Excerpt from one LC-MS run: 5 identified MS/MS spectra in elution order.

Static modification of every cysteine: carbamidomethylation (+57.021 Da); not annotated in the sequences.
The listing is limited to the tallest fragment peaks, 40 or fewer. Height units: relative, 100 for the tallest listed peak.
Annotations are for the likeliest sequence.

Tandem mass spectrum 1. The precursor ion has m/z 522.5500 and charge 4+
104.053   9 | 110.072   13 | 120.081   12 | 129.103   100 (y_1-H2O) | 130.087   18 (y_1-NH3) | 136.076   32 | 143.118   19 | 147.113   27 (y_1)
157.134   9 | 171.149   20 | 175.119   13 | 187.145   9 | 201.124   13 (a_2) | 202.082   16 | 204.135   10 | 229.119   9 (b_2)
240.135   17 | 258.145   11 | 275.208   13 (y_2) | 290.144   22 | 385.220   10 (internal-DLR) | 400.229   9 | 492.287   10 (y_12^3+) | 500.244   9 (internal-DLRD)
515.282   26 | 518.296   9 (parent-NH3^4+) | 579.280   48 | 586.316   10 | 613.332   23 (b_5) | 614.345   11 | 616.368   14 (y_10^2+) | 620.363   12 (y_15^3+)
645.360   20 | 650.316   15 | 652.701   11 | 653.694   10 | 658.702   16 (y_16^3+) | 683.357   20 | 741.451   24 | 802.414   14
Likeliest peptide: LDLRDDKDTIEKLKEKK (90%)
Modifications: none; Calculated monoisotopic mass: 2086.1634 Da; Neutral mass: 2086.171 Da

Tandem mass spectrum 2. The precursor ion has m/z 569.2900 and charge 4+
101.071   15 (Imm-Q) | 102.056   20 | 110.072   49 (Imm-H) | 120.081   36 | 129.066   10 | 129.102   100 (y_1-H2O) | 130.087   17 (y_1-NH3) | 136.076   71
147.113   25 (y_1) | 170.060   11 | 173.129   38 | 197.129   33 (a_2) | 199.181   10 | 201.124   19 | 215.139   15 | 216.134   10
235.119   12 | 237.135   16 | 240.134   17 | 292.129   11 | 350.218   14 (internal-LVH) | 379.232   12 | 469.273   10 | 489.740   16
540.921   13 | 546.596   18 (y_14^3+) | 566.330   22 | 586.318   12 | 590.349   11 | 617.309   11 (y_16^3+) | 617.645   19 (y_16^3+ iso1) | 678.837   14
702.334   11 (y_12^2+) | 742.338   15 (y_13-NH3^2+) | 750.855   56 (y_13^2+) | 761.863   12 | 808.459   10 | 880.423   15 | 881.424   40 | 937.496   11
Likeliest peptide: (-17.03)-QLSILVHPDKNQDDADRAQK (90%)
Modifications: cyclisation to pyroglutamate on the N-terminus; Calculated monoisotopic mass: 2273.1400 Da; Organism: Homo sapiens; Neutral mass: 2273.131 Da

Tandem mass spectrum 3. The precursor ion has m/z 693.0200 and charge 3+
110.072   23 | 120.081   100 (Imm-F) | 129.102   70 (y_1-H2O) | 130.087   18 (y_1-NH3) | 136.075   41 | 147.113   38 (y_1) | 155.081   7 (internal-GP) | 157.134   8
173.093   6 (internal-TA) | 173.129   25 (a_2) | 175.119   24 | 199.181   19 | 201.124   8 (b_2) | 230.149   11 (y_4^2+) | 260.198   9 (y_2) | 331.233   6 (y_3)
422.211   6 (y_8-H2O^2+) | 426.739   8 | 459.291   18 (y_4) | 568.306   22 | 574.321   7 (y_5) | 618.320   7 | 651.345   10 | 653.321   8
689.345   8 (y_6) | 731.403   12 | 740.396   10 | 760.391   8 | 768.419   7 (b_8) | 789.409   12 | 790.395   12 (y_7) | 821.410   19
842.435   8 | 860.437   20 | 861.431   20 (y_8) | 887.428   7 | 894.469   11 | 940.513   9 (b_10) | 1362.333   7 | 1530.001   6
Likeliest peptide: TVKGPDGLTAFEATDN(+0.98)QAIK (95%)
Modifications: deamidation on N16; Calculated monoisotopic mass: 2076.0375 Da; Organism: Homo sapiens; Neutral mass: 2076.038 Da

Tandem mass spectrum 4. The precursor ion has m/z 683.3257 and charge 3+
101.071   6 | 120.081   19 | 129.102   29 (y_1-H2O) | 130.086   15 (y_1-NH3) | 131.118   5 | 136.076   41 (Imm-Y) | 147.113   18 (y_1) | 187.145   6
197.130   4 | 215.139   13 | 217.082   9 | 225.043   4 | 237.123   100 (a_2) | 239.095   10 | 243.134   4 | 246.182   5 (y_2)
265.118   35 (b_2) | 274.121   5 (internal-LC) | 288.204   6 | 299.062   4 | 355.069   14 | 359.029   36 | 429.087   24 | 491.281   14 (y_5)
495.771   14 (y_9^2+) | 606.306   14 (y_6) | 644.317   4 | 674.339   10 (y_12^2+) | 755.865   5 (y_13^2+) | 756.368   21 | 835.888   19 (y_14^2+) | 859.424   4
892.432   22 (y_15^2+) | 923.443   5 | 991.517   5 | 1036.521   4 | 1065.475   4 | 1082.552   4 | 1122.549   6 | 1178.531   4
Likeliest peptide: TYLCYEVERLDN(+0.98)GTSVK (99%)
Modifications: deamidation on N12; Calculated monoisotopic mass: 2046.9568 Da; Organism: Homo sapiens; Neutral mass: 2046.955 Da

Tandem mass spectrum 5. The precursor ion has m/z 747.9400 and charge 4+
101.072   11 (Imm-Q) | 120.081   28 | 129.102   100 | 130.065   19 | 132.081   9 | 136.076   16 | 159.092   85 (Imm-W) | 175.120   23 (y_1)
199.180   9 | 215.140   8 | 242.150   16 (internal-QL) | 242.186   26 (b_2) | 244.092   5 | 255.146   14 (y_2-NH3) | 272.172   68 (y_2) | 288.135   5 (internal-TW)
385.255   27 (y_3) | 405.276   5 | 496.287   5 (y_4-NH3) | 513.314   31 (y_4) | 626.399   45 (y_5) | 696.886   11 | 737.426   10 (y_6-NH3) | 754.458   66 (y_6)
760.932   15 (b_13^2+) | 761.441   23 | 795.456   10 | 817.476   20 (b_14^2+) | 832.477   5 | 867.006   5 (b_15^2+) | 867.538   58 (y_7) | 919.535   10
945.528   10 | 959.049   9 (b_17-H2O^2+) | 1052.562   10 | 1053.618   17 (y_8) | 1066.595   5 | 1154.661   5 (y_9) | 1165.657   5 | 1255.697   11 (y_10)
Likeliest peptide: LKPEIKDVIEQLNLVTTWLQLQIPR at M+1 (90%)
Modifications: none; Calculated monoisotopic mass: 2986.7219 Da; Organism: Homo sapiens; Neutral mass: 2987.731 Da (M+1 peak)

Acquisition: Biological source: Homo sapiens. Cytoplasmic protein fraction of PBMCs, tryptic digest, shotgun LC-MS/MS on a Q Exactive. Enzyme used for proteolysis: trypsin. Frag. method: HCD.